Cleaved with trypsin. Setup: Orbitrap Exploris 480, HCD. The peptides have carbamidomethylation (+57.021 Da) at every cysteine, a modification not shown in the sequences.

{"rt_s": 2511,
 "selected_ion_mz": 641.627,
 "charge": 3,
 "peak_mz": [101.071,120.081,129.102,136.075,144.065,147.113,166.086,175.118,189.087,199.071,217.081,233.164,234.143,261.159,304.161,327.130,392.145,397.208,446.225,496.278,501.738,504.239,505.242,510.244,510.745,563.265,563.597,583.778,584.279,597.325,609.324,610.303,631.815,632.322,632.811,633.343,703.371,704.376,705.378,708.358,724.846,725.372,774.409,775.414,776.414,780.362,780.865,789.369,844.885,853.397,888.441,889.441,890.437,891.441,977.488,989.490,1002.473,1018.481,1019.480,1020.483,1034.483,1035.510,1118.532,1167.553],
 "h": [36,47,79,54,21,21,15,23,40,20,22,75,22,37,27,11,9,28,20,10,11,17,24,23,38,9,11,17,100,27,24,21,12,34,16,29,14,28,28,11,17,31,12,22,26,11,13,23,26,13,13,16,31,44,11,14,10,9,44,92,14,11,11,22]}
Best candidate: DTQESDKETYQTVYSK as its M+1 isotope
Probability correct: 90%
Lower-ranked matches: none
PTMs: none
Formula: C81H124N20O34
Calculated monoisotopic mass: 1920.8589 Da
Matched intensity: 35%
Fragment assignments: 147.113 y1 | 234.143 y2 | 397.208 y3 | 496.278 y4 | 597.325 y5 | 725.372 y6 | 888.441 y7 | 989.490 y8 | 1118.532 y9 | 724.846 y12^2 | 789.369 y13^2 | 853.397 y14^2 | 217.081 b2 | 129.102 y1-H2O | 708.358 y6-NH3 | 780.362 y13-H2O^2 | 780.865 y13-NH3^2 | 844.885 y14-NH3^2 | 199.071 b2-H2O | 327.130 b3-H2O | 189.087 a2 | 101.071 imm Q | 136.075 imm Y | 889.441 y7 13C